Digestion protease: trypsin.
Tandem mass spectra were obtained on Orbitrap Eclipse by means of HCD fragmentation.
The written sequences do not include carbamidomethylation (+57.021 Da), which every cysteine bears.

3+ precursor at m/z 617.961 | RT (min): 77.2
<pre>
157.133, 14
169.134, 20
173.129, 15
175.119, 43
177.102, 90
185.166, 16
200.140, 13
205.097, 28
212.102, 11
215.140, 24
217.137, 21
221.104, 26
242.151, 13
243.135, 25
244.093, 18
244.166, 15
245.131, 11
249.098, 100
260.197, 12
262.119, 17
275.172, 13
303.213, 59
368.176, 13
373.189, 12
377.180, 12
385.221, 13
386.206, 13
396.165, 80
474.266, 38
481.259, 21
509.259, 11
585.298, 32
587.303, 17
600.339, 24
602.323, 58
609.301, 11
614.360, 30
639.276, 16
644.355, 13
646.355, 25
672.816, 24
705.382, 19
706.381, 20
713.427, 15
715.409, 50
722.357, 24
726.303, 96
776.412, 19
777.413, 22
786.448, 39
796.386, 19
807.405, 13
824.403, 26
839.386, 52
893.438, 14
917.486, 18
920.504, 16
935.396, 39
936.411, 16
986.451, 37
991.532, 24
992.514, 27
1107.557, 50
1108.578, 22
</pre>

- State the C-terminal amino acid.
  Lysine, i.e. K.

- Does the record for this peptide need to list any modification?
  No, none to report.

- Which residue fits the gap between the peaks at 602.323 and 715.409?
  The observed gap, 113.086, agrees with the residue mass of leucine or isoleucine (L/I), 113.084.

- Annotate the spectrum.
  275.172 is y2; 474.266 is y4; 602.323 is y5; 715.409 is y6; 786.448 is y7; 917.486 is y8; 245.131 is b2; 373.189 is b3; 935.396 is b8; 385.221 is y3-H2O; 386.206 is y3-NH3; 585.298 is y5-NH3; 217.137 is a2

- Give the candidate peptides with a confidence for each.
  LMQGFNEDMAIQAQQK [99%]

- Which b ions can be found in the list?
  b2, b3 and b8.

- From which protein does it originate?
  Histone acetyltransferase type B catalytic subunit (Hat1, A0A8C2LIU2), residues 305 to 320; number of other genes with the same peptide: 1.